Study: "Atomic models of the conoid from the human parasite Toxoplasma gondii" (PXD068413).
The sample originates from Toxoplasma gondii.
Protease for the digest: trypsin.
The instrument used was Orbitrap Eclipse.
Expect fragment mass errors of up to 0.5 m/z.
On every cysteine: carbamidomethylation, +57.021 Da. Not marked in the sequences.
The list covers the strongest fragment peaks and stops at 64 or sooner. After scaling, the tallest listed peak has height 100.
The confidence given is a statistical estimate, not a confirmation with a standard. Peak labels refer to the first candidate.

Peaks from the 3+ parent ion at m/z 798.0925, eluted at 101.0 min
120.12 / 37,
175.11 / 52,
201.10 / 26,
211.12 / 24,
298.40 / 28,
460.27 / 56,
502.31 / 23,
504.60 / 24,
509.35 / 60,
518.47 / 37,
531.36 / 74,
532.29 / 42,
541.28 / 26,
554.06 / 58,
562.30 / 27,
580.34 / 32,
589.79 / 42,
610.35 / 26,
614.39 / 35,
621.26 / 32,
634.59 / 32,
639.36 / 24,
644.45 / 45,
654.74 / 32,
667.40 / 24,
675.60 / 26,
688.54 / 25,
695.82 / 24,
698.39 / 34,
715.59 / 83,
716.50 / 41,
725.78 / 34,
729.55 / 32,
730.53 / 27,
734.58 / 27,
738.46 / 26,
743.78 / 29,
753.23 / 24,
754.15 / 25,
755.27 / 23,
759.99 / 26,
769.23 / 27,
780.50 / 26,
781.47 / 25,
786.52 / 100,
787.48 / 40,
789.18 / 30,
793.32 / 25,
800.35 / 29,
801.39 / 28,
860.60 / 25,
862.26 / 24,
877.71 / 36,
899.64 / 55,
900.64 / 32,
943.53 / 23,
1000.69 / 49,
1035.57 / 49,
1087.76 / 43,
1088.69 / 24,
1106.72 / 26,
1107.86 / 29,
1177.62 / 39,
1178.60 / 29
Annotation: imm. F at 120.12, y1 at 175.11, y4 at 460.27, b4-18 at 502.31, b9^2 at 518.47, y5 at 531.36, b10^2 at 554.06, b11^2 at 589.79, y6 at 644.45, b14-18^2 at 738.46, y8 at 786.52, y8 13C at 787.48, b7-17 at 860.60, y9 at 899.64, y9 13C at 900.64, y10 at 1000.69, b9 at 1035.57, y11 at 1087.76, y11 13C at 1088.69, b10 at 1106.72, b11 at 1177.62, b11 13C at 1178.60
Peptide call: EFSRPLFSAAAQSTLAALAGIDR - 0.99
Calculated monoisotopic mass: 2391.2547 Da; Mass error: +0.4 ppm; Bond coverage: 11 of 22; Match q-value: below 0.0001; Taxon: Toxoplasma gondii; Neutral mass: 2391.256 Da